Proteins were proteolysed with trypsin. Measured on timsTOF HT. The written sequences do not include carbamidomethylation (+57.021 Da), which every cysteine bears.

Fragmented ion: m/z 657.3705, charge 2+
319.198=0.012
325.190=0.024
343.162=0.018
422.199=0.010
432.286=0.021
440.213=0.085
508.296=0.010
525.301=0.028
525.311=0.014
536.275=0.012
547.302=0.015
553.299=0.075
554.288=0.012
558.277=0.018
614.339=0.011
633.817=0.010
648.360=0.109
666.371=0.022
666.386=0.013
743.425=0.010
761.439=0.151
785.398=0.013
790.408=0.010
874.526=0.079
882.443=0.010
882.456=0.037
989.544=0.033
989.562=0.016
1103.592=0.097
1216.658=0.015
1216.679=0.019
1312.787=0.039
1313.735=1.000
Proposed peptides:
- PLNDIITDLATK: secure
Elemental formula: C58H100N14O20 | Calculated mass: 1312.7238 Da | Mass error: +2.0 ppm | Intensity explained: 90% | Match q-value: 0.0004 | Source protein: Internal (Core) protein (A0A6M4B765) | Protein positions: 181-192 | Residues the ladder does not order: A10-K12
Ion assignments: y3 at 319.20, b3 at 325.19, int LND at 343.16, b4-H2O at 422.20, y4 at 432.29, b4 at 440.21, a5 at 525.30, b5-NH3 at 536.28, y5 at 547.30, b5 at 553.30, y6 at 648.36, b6 at 666.39, y7-H2O at 743.43, y7 at 761.44, y8 at 874.53, b8 at 882.46, y9 at 989.54, y10 at 1103.59, y11 at 1216.68, precursor at 1313.74